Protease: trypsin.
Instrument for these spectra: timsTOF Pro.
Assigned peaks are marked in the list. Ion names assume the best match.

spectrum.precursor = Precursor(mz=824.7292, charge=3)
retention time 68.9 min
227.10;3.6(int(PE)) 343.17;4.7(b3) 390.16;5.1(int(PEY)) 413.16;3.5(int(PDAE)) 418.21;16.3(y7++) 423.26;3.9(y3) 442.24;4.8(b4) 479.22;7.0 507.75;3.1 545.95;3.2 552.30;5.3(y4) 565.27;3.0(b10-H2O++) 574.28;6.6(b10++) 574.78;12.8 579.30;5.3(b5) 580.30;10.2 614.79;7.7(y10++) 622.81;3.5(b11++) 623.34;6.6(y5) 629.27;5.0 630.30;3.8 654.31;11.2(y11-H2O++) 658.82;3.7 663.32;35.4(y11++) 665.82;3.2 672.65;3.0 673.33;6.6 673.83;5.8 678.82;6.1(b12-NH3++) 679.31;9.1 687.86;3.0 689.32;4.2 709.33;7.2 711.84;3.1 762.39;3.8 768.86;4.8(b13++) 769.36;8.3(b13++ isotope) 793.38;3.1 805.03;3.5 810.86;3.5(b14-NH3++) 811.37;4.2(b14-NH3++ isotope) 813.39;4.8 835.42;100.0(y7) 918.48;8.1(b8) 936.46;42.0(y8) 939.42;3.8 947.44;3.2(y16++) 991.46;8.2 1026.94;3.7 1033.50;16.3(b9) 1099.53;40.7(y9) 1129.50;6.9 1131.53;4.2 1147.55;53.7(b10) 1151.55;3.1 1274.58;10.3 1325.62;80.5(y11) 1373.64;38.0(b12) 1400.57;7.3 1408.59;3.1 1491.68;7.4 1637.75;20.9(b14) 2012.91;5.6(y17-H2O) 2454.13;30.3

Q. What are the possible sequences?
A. GVWVHPEIDNPEYTPDAEIYK
Estimated probability: 99%